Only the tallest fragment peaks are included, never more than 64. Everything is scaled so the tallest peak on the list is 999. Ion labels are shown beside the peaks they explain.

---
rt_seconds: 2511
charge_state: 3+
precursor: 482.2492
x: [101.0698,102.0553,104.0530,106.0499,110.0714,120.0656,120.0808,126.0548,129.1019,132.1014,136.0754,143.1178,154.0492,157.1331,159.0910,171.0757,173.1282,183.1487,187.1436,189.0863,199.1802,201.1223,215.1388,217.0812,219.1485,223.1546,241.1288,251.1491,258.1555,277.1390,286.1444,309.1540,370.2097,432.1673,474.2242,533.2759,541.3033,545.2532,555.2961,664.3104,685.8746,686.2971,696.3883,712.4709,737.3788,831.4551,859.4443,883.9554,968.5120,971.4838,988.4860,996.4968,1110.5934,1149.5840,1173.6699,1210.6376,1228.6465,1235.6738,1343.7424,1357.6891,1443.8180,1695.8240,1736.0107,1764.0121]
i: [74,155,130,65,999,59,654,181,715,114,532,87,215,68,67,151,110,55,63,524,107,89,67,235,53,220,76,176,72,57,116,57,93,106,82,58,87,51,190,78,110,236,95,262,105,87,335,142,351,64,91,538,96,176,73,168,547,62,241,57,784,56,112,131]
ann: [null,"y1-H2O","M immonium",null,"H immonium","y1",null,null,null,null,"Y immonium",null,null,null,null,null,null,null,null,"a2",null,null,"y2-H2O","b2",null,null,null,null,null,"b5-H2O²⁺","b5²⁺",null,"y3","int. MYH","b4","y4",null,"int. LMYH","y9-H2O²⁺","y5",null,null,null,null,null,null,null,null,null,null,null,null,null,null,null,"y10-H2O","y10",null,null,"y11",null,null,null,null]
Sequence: SETRPPLMYHLT (0.99)
Elemental formula: C64H101N17O19S; Mass error: +5.3 ppm; Intensity explained: 36%; Backbone bonds with an ion: 8 of 11; Residues the ladder does not order: T3-R4, P6-L7, H10-L11

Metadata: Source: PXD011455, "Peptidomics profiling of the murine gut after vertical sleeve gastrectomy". Biological source: Mus musculus. Sample conditions: extract: 80% acetonitrile supernatant, HLB solid phase extraction, reduced and alkylated peptides. Prep note: protease digestion skipped. The measurements were made on Q Exactive.